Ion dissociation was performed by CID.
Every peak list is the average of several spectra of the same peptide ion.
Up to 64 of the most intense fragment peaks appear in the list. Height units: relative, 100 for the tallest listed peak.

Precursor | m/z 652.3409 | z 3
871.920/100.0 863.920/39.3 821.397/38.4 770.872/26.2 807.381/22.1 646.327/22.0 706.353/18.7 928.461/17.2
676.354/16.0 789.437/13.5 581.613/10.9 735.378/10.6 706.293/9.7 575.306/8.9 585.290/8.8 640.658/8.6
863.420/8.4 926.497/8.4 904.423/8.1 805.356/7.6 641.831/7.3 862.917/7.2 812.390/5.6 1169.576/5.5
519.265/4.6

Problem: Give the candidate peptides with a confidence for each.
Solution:
1. VLTTEEIDQHLTAISER: 99%

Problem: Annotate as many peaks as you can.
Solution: y9-NH3 2+ = 519.265, y5 = 575.306, y15 3+ = 581.613, y10 2+ = 585.290, y11 2+ = 641.831, precursor-H2O 3+ = 646.327, y6 = 676.354, y12 2+ = 706.353, y13 2+ = 770.872, y7 = 789.437, y14-H2O 2+ = 812.390, y14 2+ = 821.397, y15-H2O 2+ = 862.917, y15-H2O 2+ iso1 = 863.420, y15 2+ = 871.920, y8 = 926.497, y16 2+ = 928.461, y10 = 1169.576